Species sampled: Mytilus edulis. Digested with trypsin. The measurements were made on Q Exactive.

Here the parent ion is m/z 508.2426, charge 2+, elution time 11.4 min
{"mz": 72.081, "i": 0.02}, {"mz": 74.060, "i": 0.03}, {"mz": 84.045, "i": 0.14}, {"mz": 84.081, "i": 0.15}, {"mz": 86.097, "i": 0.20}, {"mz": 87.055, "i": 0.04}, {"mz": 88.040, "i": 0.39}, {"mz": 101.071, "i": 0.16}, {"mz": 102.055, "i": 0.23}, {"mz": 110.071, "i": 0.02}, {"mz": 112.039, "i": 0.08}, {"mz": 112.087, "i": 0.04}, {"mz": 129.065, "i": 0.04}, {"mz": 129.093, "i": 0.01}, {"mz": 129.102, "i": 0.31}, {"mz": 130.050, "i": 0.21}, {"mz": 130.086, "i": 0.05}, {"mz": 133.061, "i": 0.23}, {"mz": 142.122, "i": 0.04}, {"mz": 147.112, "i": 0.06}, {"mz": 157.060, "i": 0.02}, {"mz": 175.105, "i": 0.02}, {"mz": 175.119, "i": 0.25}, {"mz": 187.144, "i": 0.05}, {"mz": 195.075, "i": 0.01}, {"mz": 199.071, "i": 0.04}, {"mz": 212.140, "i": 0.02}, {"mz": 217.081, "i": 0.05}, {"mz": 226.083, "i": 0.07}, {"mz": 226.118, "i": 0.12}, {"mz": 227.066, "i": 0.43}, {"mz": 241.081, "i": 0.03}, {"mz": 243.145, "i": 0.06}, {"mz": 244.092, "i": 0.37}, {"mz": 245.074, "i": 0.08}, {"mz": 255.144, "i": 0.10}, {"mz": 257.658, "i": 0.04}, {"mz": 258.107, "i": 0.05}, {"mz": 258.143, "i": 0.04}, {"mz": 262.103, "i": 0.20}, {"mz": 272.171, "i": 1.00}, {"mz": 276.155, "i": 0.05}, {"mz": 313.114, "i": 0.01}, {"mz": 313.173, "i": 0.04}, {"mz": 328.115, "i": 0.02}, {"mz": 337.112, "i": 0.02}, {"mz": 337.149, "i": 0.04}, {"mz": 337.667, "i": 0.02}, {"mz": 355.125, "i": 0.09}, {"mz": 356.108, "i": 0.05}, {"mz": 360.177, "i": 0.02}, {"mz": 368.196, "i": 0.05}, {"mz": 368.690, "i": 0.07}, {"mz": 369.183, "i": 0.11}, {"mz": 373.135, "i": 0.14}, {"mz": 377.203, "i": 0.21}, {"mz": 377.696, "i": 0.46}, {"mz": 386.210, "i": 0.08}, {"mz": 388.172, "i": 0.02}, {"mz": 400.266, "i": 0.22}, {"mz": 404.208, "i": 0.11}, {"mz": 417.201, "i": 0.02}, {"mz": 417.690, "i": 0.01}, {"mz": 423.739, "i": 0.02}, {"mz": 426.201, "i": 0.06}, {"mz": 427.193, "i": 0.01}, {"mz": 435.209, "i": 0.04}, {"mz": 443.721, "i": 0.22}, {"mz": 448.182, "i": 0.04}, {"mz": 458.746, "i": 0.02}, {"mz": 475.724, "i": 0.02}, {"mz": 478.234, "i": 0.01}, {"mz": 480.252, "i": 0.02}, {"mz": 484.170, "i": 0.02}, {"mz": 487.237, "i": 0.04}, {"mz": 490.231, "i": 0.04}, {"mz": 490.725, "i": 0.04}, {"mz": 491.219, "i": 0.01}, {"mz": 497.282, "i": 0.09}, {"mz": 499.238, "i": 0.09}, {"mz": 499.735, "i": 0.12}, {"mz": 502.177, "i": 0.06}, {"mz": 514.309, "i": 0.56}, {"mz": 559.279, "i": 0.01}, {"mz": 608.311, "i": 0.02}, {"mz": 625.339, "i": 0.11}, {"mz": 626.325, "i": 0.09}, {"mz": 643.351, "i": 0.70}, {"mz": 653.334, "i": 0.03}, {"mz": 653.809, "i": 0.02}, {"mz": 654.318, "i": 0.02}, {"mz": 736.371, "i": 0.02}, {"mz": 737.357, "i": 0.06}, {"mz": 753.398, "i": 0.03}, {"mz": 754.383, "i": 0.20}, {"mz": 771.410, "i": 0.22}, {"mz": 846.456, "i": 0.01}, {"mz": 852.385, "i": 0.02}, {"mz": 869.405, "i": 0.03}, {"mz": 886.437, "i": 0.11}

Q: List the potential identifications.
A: [Acetyl]-SDQENKPR [very high]

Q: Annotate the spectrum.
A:
84.05 imm. E-H2O
84.08 imm. K-NH3
87.06 imm. N
88.04 imm. D
101.07 imm. Q
102.06 a1
112.09 imm. R-NH3
130.05 b1
175.12 y1
217.08 a2
227.07 b2-H2O
243.15 int(NK)
244.09 int(DQ)
245.07 b2
255.14 y2-NH3
257.66 y4^2
258.11 int(QE)
272.17 y2
313.17 y5-H2O^2
355.13 b3-H2O
356.11 b3-NH3
373.14 b3
377.20 y6-H2O^2
377.70 y6-NH3^2
386.21 y6^2
400.27 y3
435.21 y7-NH3^2
443.72 y7^2
484.17 b4-H2O
497.28 y4-NH3
499.24 precursor-H2O^2
499.74 precursor-NH3^2
502.18 b4
514.31 y4
625.34 y5-H2O
626.33 y5-NH3
643.35 y5
753.40 y6-H2O
754.38 y6-NH3
771.41 y6
869.41 y7-NH3
886.44 y7

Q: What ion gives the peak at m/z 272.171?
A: The annotation at m/z 272.171 is y2, which stands for the last 2 residues (PR), charge 1+.

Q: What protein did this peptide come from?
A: SLC9A3R1 (MEDL_3036, A0A8S3PUB7), residues 2 to 9; number of other genes with the same peptide: 1.